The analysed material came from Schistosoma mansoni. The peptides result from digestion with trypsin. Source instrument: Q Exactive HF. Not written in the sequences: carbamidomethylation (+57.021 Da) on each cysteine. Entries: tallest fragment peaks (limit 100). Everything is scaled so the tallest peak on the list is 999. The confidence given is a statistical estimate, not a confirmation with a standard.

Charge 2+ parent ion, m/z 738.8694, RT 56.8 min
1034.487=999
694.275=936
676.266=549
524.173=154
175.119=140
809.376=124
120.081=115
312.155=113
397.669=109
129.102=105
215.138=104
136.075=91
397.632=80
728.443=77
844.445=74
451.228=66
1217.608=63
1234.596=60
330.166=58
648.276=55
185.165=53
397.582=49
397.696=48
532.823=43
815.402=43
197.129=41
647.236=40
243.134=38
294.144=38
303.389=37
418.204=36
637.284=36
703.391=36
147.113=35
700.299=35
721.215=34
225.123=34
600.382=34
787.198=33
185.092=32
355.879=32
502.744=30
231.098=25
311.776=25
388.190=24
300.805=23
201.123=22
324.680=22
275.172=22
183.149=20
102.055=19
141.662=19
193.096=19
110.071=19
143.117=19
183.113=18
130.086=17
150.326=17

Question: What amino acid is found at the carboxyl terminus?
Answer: Arginine (R).

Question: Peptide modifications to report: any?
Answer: None.

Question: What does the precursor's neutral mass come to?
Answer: 1475.724 Da [(m/z − 1.00728) × 2].

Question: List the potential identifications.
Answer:
1. ELSLPQYIDQDR - very high

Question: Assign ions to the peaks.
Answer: y(1) = 175.119, y(3) = 418.204, y(6) = 809.376, y(8) = 1034.487, y(10) = 1234.596, b(2) = 243.134, b(3) = 330.166, b(2)-H2O = 225.123, b(3)-H2O = 312.155, a(1) = 102.055, a(2) = 215.138, imm(Y) = 136.075

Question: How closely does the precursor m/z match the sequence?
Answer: We calculate m/z 738.8701, so the error is -0.9 ppm.

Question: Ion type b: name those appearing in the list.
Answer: b2 and b3.

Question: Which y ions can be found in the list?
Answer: y1, y3, y6, y8 and y10.